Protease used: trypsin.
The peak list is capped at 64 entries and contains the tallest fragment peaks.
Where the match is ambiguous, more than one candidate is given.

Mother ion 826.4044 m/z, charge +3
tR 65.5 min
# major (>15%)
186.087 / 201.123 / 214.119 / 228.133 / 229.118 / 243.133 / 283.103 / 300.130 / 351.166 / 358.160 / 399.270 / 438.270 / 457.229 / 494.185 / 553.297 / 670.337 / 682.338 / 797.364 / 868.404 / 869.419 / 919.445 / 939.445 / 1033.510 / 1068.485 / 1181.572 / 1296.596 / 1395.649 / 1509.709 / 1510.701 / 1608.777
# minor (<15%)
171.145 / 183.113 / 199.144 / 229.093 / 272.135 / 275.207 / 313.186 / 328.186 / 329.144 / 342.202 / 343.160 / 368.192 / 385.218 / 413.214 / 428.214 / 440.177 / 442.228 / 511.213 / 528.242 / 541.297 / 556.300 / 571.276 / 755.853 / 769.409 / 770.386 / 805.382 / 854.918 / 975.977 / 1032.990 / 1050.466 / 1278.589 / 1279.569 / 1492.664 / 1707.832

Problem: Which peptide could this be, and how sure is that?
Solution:
1) ANNLDIEVVNVDLEAAN[+0.9840]EDYKK [very strong]

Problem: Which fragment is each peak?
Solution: [(1296.596, "y11"), (797.364, "y6"), (939.445, "y8"), (186.087, "b2"), (682.338, "y5"), (300.130, "b3"), (358.160, "int. DIE"), (1068.485, "y9"), (1510.701, "y13 M+1"), (457.229, "int. DIEV"), (868.404, "y7"), (229.118, "int. LD"), (1608.777, "y14"), (1395.649, "y12"), (1509.709, "y13"), (201.123, "int. LD-CO"), (1181.572, "y10"), (438.270, "y3"), (214.119, "int. VN"), (283.103, "b3-NH3"), (243.133, "int. IE"), (228.133, "int. NL"), (553.297, "y4"), (343.160, "int. NLD"), (511.213, "b5-NH3"), (413.214, "b4"), (229.093, "int. NN"), (528.242, "b5"), (313.186, "int. VVN"), (385.218, "a4"), (275.207, "y2"), (442.228, "int. EVVN"), (329.144, "int. NVD"), (1707.832, "y15"), (328.186, "int. EVV"), (1492.664, "y13-NH3"), (342.202, "int. LDI"), (1050.466, "y9-H2O"), (1279.569, "y11-NH3"), (1032.990, "y18(2+)"), (428.214, "int. VNVD"), (199.144, "int. VV"), (272.135, "a3"), (1278.589, "y11-H2O")]